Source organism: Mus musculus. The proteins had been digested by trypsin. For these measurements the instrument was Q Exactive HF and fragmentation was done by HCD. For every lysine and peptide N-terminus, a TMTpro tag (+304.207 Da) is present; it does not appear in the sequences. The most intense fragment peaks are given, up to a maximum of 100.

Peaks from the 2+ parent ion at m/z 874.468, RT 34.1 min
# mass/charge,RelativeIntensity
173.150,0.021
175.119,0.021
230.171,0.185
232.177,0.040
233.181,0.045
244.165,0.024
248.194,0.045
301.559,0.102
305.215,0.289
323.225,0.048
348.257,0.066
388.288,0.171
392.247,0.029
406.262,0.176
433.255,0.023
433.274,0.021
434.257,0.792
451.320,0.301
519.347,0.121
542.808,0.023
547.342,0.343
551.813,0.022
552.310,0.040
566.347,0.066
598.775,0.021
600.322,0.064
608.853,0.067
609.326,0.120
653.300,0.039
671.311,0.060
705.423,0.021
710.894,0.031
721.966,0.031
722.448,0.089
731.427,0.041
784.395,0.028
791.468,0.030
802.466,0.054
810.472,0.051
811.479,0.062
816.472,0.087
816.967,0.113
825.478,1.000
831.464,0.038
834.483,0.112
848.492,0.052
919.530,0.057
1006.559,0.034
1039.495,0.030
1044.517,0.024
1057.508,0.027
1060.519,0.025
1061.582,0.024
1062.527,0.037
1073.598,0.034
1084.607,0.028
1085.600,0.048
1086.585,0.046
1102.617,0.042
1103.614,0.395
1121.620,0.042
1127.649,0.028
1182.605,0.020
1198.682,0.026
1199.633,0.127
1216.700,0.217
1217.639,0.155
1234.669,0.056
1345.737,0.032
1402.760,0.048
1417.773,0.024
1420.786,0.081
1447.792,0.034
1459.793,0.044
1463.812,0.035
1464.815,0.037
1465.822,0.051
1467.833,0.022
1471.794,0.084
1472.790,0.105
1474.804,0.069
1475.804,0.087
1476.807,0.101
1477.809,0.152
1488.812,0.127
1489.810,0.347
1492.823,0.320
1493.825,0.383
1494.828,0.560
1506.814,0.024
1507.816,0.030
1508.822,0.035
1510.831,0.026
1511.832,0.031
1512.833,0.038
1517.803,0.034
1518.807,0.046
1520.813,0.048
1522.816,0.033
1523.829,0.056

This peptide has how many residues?
10 residues.

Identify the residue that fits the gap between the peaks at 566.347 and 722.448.
The difference is 156.101, which corresponds to arginine (R), residue mass 156.101.

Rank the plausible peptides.
ELPSAGS[Phospho]RDK
P(correct): 99%

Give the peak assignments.
825.478 (precursor-H3PO4²⁺); 434.257 (b1); 1103.614 (y8-H3PO4); 547.342 (b2); 451.320 (y1); 305.215 (whole tag); 1216.700 (y9-H3PO4); 406.262 (a1); 1199.633 (b9-H3PO4); 519.347 (a2); 722.448 (y3); 608.853 (y9-H3PO4²⁺); 566.347 (y2); 600.322 (b9-H3PO4²⁺); 919.530 (y6-H3PO4); 802.466 (b5); 848.492 (y5-H3PO4); 731.427 (b4); 552.310 (y8-H3PO4²⁺); 1006.559 (y7-H3PO4); 791.468 (y4-H3PO4); 1084.607 (b8-H3PO4); 542.808 (b8-H3PO4²⁺); 705.423 (y3-NH3)

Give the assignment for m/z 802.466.
m/z 802.466 is b5: the first 5 residues (ELPSA), charge 1+.

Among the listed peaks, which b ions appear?
b1, b2, b4 and b5.

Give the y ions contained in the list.
y1, y2 and y3.

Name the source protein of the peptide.
Dynamin-1-like protein (Dnm1l, Q8K1M6), residues 523 to 532.